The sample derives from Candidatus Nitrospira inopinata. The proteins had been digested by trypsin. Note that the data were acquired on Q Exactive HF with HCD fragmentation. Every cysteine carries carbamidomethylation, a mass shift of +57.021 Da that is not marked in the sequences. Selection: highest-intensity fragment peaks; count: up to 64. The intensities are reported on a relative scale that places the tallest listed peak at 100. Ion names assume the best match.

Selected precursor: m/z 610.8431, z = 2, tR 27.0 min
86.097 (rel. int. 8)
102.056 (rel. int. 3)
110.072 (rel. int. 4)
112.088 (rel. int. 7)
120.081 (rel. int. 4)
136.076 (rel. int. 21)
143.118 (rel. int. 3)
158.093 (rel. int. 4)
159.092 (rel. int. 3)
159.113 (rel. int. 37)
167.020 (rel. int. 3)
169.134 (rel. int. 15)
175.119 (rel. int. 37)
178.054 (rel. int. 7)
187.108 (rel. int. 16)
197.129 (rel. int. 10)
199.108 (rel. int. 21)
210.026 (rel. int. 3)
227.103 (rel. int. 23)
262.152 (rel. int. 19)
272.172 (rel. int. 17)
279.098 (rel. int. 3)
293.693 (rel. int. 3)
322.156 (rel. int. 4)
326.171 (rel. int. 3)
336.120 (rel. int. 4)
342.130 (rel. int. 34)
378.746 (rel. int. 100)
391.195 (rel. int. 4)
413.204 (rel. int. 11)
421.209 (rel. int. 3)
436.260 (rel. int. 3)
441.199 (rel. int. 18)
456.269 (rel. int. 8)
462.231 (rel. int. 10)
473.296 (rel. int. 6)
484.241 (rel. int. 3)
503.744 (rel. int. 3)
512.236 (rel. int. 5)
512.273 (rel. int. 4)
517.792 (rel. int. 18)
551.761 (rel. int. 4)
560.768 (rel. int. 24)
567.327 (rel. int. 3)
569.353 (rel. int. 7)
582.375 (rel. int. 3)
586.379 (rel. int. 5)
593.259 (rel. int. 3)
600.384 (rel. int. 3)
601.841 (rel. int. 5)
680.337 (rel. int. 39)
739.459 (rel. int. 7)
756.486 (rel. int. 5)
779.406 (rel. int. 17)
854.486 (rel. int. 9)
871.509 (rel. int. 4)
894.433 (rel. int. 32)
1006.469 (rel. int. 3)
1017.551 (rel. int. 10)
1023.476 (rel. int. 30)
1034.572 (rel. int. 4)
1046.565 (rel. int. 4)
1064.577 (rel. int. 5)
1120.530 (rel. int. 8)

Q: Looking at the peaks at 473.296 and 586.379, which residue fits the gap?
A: The difference is 113.083, which corresponds to leucine or isoleucine (L/I), residue mass 113.084.

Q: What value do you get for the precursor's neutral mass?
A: 1219.672 Da, found by subtracting 1.00728 from the m/z and multiplying the difference by 2.

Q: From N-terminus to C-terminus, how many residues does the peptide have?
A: Number of residues: 11.

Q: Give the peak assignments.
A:
86.097,immonium L/I
112.088,immonium R-17
136.076,immonium Y
158.093,y1-17
159.113,a2
175.119,y1
187.108,b2
279.098,YD internal
293.693,y5^2
336.120,YDG internal
378.746,y7^2
436.260,y8^2
456.269,y4-17
473.296,y4
517.792,y9^2
567.327,y10^2
569.353,y5-17
586.379,y5
601.841,precursor-18^2
739.459,y7-17
756.486,y7
854.486,y8-17
871.509,y8
1017.551,y9-17
1034.572,y9
1046.565,b10

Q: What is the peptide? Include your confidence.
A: SVYDGLIAARR
Posterior probability: 99%
Further peaks fit a co-eluting peptide: VPEDVAFAESR, 2+, precursor 610.30. Ions: b2 197.129, y2 262.152, b3 326.171, y3 391.195, b4 441.199, y4 462.231, y6 680.337, y7 779.406, y8 894.433, y9 1023.476, y10 1120.530